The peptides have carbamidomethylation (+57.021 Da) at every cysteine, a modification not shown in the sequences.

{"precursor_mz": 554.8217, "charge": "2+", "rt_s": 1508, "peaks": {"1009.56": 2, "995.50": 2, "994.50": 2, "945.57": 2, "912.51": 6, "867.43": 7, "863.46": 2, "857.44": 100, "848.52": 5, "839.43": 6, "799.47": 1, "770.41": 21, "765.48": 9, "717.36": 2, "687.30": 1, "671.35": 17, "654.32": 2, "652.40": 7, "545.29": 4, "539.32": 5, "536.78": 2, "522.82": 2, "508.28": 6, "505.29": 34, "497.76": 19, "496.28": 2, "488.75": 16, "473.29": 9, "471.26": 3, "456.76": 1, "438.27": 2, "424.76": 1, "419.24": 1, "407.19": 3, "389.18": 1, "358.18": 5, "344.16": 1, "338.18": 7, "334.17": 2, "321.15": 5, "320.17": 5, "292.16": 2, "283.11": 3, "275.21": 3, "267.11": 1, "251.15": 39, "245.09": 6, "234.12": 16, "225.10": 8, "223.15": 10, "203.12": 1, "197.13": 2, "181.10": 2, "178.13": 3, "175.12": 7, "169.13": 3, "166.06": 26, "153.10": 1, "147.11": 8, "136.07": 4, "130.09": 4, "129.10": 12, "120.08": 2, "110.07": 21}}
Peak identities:
- 147.11: y1 +K
- 275.21: y2 +K
- 438.27: y3 +Y
- 539.32: y4 +T
- 652.40: y5 +I
- 765.48: y6 +I
- 912.51: y7 +M(+15.99)
- 456.76: y7^2
- 1009.56: y8 +P
- 505.29: y8^2
- 197.13: b2 +VP
- 344.16: b3 +M(+15.99)
- 129.10: y1-18
- 130.09: y1-17
- 848.52: y7-64
- 424.76: y7-64^2
- 945.57: y8-64
- 473.29: y8-64^2
- 496.28: y8-18^2
- 169.13: a2
- 522.82: precursor-64^2
- 136.07: imm Y
Matches:
1) VPM(+15.99)IITYKK (almost certain)
Elemental formula: C52H89N11O13S
Monoisotopic mass: 1107.6362 Da
Matched intensity: 24%
Bonds covered: 8 of 8
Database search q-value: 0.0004
Protein's organism: Flavobacterium johnsoniae
Precursor neutral mass: 1107.629 Da
Order not shown by the fragments: none
Likely interfering peptide: IHSVYGIYR, 2+, precursor 554.30. Ions: y1 175.12, b2 251.15, b3 338.18, y4 508.28, y5 671.35, b7 770.41, y7 857.44, y8 994.50

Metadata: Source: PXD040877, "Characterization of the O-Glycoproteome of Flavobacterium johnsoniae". The sample was sourced from Flavobacterium johnsoniae UW101. The sample: strain: UW101; material: soluble fraction; extract: SDS-PAGE gel bands, trypsin digest. The proteins had been digested by trypsin. The instrument used was Orbitrap Fusion Lumos.